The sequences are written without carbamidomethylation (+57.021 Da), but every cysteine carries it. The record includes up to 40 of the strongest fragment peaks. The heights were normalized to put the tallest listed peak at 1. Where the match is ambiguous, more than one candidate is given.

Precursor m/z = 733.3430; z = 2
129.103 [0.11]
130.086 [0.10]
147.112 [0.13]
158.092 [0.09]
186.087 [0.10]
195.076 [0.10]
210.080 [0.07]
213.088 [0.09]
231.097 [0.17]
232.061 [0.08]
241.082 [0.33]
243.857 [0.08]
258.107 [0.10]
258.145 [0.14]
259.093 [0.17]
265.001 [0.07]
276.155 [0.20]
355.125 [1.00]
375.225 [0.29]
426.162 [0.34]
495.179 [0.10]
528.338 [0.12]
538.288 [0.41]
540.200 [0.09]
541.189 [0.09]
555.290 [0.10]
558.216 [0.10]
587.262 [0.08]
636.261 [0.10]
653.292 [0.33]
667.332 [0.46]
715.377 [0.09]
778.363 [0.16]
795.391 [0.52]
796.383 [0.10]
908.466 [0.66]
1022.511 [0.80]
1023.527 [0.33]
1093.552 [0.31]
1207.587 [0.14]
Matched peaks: y1-H2O 129.103, y1-NH3 130.086, y1 147.112, NA-CO internal 158.092, NA internal 186.087, a2 231.097, b2-H2O 241.082, QE internal 258.107, y2-H2O 258.145, b2 259.093, y2 276.155, b3-H2O 355.125, y3 375.225, b4-H2O 426.162, y4 538.288, b5-H2O 540.200, b5-NH3 541.189, b5 558.216, b6-H2O 653.292, y5 667.332, y6-NH3 778.363, y6 795.391, y7 908.466, y8 1022.511, y9 1093.552, y10 1207.587
Leading candidate: EENANLQEYVEK
Estimated confidence: 99%
Calculated mass: 1464.6733 Da
Error: -1.2 ppm
Intensity explained: 83%
Bond coverage: 10 of 11
Protein: Microtubule-associated tumor suppressor candidate 2 (MTUS2, Q5JR59)
Location: 1303-1314
Species: Homo sapiens
Stretches of unproven order: none

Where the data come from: Taxon: Homo sapiens. The experiment used HCD for fragmentation.